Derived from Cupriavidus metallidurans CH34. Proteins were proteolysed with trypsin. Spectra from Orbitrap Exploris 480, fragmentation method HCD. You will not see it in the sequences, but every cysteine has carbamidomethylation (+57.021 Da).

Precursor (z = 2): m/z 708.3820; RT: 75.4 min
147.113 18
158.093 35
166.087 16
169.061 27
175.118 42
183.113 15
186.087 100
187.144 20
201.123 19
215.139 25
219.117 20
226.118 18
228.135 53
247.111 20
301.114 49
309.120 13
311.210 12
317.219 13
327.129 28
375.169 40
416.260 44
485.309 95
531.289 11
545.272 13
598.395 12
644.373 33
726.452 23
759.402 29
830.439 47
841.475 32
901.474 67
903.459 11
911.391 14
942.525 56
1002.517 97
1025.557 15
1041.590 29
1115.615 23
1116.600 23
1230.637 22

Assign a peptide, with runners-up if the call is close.
AGVM[Oxidation]VTDGALPAGIK
Confidence in the match: secure

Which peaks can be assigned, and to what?
y1 147.113
PAG internal 226.118
b3 228.135
y3 317.219
b4 375.169
y5 485.309
y6 598.395
y8 726.452
y9 841.475
y10 942.525
y11 1041.590

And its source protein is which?
Glutamate synthase, 4Fe-4S protein, small subunit (gltD, Q1LI92), residues 212 to 226.

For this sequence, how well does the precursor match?
The deviation from the calculated m/z of 708.3818 is +0.3 ppm.

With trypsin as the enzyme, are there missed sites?
Missed sites: 0.